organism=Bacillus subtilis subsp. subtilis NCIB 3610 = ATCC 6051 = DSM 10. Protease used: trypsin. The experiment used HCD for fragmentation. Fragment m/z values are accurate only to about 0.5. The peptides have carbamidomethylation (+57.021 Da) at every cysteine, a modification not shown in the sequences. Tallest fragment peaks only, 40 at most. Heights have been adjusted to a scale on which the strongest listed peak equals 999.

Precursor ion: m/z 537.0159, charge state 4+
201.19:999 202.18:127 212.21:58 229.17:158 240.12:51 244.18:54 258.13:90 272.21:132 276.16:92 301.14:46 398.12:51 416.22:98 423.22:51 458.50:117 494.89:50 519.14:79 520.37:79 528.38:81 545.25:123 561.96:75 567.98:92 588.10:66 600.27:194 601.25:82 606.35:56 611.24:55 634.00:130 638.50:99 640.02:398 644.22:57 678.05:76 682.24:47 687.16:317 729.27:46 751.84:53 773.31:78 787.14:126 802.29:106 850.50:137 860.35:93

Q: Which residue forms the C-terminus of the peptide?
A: The residue is lysine (K).

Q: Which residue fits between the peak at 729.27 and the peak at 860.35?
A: The gap comes to 131.08. The residue that fits is methionine (M), residue mass 131.04.

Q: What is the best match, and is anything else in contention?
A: DITDKAEPTGEKMEPNIEK
Estimated confidence: secure, 99%

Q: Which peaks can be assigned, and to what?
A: {"276.16": "y2", "600.27": "y5", "729.27": "y6", "860.35": "y7", "494.89": "y8++", "638.50": "y11++", "687.16": "y12++", "458.50": "y12+++", "751.84": "y13++", "787.14": "y14++", "640.02": "y17+++", "229.17": "b2", "644.22": "b6", "258.13": "y2-H2O", "201.19": "a2", "545.25": "a5", "601.25": "y5 iso1"}

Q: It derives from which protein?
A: Iron-uptake system-binding protein (feuA, P40409), residues 92 to 110.